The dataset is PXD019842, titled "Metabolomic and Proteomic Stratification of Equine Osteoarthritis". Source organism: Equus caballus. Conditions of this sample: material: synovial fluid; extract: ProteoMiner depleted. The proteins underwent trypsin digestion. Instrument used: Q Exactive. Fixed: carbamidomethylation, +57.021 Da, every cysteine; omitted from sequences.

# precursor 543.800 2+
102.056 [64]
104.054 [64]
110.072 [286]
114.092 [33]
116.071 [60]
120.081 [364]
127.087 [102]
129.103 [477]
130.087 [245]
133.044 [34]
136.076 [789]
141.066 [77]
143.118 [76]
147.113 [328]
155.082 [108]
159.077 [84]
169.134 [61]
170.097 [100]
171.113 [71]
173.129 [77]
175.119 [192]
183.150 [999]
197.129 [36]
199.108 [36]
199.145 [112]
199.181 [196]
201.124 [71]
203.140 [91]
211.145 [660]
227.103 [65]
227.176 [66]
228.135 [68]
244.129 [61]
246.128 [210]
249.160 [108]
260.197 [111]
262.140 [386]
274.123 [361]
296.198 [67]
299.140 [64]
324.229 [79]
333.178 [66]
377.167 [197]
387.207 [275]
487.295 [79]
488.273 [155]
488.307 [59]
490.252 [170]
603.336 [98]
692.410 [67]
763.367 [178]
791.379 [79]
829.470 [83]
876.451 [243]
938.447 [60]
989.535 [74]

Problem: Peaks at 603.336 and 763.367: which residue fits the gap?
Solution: A difference of 160.031 is observed; it matches cysteine (C) with carbamidomethylation, residue mass 160.031.

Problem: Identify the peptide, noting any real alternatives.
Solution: PLICLLDDK
Certainty: firm, 99%
Close rivals: none

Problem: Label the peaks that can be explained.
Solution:
mz,ion
129.103,y1-H2O
130.087,y1-NH3
133.044,imm(C(cam))
147.113,y1
183.150,a2
199.181,int(LI-CO)
211.145,b2
227.176,int(LI)
244.129,y2-H2O
246.128,int(IC-CO)
262.140,y2
274.123,int(IC)
324.229,b3
377.167,y3
387.207,int(LIC)
490.252,y4
603.336,y5
763.367,y6
876.451,y7
989.535,y8

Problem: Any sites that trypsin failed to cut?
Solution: Count: 0.

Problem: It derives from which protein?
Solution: Interferon-induced very large GTPase 1-like protein (GVIN1, L7MRH6), residues 143 to 151.

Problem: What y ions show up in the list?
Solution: y1, y2, y3, y4, y5, y6, y7 and y8.

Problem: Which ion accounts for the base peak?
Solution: m/z 183.150 is identified as a2, representing the first 2 residues (PL), charge 1+, minus CO.